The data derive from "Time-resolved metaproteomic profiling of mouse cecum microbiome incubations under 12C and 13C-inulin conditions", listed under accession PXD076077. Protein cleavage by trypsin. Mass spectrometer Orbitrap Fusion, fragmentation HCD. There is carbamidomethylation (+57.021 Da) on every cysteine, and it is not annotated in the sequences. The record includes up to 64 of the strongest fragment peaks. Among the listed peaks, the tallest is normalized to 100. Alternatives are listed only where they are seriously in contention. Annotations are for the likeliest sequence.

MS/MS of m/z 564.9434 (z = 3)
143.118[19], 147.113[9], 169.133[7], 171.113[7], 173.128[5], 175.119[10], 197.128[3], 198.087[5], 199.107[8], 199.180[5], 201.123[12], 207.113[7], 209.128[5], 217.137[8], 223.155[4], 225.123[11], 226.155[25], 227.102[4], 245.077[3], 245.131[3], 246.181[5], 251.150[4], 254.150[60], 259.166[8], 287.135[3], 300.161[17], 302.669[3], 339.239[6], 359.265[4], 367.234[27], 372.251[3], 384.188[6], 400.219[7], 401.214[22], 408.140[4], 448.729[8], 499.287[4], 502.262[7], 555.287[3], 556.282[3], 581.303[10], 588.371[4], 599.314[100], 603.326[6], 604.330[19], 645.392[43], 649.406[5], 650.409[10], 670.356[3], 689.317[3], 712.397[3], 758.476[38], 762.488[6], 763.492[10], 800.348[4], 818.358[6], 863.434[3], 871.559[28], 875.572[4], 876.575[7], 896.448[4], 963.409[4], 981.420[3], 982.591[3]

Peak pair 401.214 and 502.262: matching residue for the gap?
The difference is 101.048, which corresponds to threonine (T), residue mass 101.048.

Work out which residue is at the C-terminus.
Arginine [R].

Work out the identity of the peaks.
175.119 -> y1 +R | 401.214 -> y3 +PE | 502.262 -> y4 +T | 599.314 -> y5 +P | 300.161 -> y5^2 | 712.397 -> y6 +I | 245.131 -> b2 +LM | 689.317 -> b6 | 818.358 -> b7 +E | 981.420 -> b8 +Y | 287.135 -> y2-NH3 | 384.188 -> y3-NH3 | 581.303 -> y5-H2O | 556.282 -> b5-H2O | 800.348 -> b7-H2O | 963.409 -> b8-H2O | 217.137 -> a2 | 408.140 -> DEY internal

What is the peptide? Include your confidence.
LMETVDEYIPTPER (near certain)